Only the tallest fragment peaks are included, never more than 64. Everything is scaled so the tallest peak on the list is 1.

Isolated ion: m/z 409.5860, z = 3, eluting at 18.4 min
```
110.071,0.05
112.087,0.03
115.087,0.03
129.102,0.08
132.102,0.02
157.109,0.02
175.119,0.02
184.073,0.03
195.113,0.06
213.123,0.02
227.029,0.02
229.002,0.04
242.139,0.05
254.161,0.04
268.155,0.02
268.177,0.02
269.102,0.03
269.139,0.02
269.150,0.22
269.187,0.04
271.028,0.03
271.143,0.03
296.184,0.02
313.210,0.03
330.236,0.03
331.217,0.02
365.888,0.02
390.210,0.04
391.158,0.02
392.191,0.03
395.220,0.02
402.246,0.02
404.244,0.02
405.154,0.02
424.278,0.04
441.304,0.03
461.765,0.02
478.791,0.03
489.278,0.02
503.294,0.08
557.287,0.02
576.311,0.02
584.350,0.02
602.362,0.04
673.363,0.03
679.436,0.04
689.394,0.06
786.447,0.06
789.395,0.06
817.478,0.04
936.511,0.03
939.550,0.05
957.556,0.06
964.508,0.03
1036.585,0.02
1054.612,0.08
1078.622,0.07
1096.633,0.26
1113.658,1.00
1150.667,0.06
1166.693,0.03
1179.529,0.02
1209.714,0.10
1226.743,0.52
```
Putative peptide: RRKPSVTNRL [0.90]
Mods: none | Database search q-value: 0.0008 | Protein: SNF-related serine/threonine-protein kinase (SNRK, Q9NRH2) | Location: 468-477 | Species: Homo sapiens
Marked peaks: 112.09: imm(R-NH3), 132.10: y1, 157.11: b2(2+), 296.18: b2-NH3, 313.21: b2, 402.25: y3, 424.28: b3-NH3, 441.30: b3, 461.77: b8-NH3(2+), 503.29: y4, 584.35: y5-H2O, 602.36: y5, 689.39: y6, 786.45: y7, 939.55: b8, 1078.62: b9-NH3, 1226.74: p

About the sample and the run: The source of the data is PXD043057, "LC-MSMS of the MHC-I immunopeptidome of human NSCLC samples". Sampled organism(s): Homo sapiens. Conditions of this sample: material: lung tumor tissue; clinical group: non-small cell lung carcinoma; extract: MHC class I immunoprecipitation (W6/32), eluted peptides. Which protease was used? None; the peptides were measured undigested. For these measurements the instrument was orbitrap.